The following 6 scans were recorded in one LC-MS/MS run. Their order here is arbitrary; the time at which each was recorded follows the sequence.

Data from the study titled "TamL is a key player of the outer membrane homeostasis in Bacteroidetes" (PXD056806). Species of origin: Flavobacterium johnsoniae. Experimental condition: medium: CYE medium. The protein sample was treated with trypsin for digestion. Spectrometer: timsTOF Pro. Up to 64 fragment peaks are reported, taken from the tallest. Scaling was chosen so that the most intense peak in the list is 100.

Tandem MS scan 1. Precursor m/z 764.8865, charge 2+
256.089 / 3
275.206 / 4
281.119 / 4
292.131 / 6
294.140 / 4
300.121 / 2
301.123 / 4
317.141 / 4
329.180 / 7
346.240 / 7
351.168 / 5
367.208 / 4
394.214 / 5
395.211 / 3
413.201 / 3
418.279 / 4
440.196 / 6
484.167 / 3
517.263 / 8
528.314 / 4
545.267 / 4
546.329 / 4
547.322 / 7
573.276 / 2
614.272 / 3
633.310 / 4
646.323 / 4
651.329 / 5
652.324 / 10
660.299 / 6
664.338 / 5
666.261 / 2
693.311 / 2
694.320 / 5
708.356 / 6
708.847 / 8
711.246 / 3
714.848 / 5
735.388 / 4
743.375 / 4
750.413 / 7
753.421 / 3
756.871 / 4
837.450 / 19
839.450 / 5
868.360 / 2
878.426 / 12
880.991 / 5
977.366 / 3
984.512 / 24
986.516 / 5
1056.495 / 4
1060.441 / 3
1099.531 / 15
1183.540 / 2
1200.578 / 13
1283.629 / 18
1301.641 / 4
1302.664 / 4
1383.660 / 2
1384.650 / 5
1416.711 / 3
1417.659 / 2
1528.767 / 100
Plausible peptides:
- INTTDFSGFEAAKK [99%]
Identified fragments: {"275.21": "y2", "292.13": "internal FSG", "329.18": "b3", "346.24": "y3", "413.20": "b4-NH3", "517.26": "a5", "528.31": "y5-H2O", "545.27": "b5", "546.33": "y5", "651.33": "y12(2+)", "708.36": "y13(2+)", "750.41": "y7", "837.45": "y8", "984.51": "y9", "1099.53": "y10", "1183.54": "b11", "1200.58": "y11", "1283.63": "y12-H2O", "1301.64": "y12", "1528.77": "precursor"}
Elution time: 45.1 minutes

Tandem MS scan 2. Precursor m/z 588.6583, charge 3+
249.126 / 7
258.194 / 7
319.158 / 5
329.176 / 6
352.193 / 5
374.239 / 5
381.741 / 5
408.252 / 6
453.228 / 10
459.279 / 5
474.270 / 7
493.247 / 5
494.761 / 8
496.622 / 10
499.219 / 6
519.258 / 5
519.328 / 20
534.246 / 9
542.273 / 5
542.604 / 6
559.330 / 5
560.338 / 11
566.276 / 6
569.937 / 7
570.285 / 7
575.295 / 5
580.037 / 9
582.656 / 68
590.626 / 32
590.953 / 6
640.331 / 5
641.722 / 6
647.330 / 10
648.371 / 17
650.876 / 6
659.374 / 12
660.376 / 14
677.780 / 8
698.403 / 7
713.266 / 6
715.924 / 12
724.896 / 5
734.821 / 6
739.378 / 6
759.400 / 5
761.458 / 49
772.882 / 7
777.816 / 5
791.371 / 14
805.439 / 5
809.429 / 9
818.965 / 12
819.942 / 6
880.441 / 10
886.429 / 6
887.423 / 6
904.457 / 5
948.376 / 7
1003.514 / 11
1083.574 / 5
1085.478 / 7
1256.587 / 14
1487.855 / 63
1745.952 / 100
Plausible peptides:
- EFGLAEKEVLEIMKK [99%]
Identified fragments: {"249.13": "a2", "493.25": "b9-H2O(2+)", "496.62": "y13(3+)", "519.33": "y4", "559.33": "y9(2+)", "582.66": "precursor-H2O(3+)", "648.37": "y5", "659.37": "y11(2+)", "715.92": "y12(2+)", "761.46": "y6", "809.43": "b14(2+)", "886.43": "b8-H2O", "887.42": "b8-NH3", "904.46": "b8", "1003.51": "b9", "1487.86": "y13"}
Elution time: 72.0 minutes

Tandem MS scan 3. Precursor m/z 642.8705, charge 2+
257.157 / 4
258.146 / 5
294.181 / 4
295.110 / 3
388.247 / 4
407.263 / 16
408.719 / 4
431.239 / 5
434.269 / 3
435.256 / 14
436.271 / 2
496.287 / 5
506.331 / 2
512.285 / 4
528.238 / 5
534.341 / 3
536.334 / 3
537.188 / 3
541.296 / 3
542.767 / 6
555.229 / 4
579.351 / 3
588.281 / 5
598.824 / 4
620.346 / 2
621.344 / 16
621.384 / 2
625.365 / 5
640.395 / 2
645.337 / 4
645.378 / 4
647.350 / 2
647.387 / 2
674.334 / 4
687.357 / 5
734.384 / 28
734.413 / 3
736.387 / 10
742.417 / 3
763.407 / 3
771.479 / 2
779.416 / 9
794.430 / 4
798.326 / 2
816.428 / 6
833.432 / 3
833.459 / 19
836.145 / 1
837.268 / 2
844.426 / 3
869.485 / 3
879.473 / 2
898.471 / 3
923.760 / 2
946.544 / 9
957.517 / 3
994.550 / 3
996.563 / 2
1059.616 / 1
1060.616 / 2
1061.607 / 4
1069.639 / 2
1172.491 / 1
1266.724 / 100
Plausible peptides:
- QPLLVNMTLQK [99%]
Identified fragments: {"258.15": "y2-NH3", "408.72": "y7-NH3(2+)", "620.35": "y5", "647.39": "b6-H2O", "734.38": "y6", "779.42": "b7-NH3", "816.43": "y7-NH3", "833.46": "y7", "879.47": "b8-H2O", "946.54": "y8"}
Elution time: 64.4 minutes

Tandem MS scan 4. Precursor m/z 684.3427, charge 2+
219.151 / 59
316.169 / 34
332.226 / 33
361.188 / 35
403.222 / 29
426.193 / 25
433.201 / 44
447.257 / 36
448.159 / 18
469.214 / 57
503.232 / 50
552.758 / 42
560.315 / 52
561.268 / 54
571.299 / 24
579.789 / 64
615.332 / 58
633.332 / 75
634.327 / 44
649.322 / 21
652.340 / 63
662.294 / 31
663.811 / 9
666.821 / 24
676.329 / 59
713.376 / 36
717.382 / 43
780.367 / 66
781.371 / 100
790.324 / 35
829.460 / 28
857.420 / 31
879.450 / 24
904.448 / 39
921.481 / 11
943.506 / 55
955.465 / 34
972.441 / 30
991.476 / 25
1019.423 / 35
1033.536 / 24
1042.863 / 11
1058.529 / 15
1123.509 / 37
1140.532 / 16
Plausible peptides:
- FVNNLM(+15.99)WDGKK [99%]
Identified fragments: {"219.15": "a2", "332.23": "y3", "361.19": "b3", "447.26": "y4", "552.76": "y9-NH3(2+)", "561.27": "y9(2+)", "571.30": "b5-NH3", "615.33": "y5-H2O", "633.33": "y5", "652.34": "precursor-CH4SO(2+)", "780.37": "y6", "1019.42": "b8-NH3"}
Elution time: 48.7 minutes

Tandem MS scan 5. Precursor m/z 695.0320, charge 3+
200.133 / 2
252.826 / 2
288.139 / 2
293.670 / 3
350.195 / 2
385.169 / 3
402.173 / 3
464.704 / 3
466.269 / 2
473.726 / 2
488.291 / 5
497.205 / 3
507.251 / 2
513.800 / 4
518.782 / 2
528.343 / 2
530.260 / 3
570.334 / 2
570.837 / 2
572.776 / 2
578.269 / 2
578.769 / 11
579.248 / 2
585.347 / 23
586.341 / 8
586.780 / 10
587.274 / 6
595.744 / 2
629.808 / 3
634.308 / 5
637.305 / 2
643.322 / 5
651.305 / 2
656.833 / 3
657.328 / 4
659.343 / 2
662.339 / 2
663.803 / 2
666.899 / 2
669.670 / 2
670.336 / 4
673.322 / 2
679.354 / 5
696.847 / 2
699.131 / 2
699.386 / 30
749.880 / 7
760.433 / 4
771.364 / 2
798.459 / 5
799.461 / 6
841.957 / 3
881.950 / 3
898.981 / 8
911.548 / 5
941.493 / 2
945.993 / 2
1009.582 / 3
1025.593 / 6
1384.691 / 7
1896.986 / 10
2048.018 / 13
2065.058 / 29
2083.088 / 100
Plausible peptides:
- WTNYKDHINLVNPANKR [99%]
Identified fragments: {"288.14": "b2", "350.20": "y6(2+)", "402.17": "b3", "464.70": "b7-NH3(2+)", "488.29": "y4", "578.27": "b9-NH3(2+)", "585.35": "y5", "586.78": "b9(2+)", "634.31": "b10-H2O(2+)", "643.32": "b10(2+)", "699.39": "y6", "749.88": "b12(2+)", "798.46": "y7", "881.95": "b15-H2O(2+)", "911.55": "y8", "945.99": "b16-H2O(2+)", "1025.59": "y9", "1384.69": "b11", "1896.99": "y16", "2083.09": "precursor"}
Elution time: 38.5 minutes

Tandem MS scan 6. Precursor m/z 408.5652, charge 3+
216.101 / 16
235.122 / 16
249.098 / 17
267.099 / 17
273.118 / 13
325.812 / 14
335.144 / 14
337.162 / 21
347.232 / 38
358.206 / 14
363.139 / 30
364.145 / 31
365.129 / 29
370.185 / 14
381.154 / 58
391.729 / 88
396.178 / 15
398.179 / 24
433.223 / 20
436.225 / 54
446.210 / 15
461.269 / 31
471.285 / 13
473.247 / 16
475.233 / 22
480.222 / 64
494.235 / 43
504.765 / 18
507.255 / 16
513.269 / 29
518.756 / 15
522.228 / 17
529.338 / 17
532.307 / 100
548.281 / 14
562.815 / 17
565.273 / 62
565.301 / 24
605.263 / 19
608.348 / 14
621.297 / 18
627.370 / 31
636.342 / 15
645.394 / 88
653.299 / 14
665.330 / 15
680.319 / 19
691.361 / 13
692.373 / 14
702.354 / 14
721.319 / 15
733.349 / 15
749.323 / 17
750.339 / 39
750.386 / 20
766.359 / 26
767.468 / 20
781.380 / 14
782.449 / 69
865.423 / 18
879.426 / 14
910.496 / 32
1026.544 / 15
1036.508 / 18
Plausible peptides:
- VVNEHLANSLK [99%]
Identified fragments: {"273.12": "internal ANS", "347.23": "y3", "363.14": "internal NEH-H2O", "381.15": "internal NEH", "391.73": "y7(2+)", "461.27": "y4", "480.22": "internal VNEH", "494.24": "internal NEHL", "504.77": "y9-NH3(2+)", "513.27": "y9(2+)", "532.31": "y5", "562.82": "y10(2+)", "627.37": "y6-H2O", "645.39": "y6", "692.37": "b6", "782.45": "y7"}
Elution time: 22.2 minutes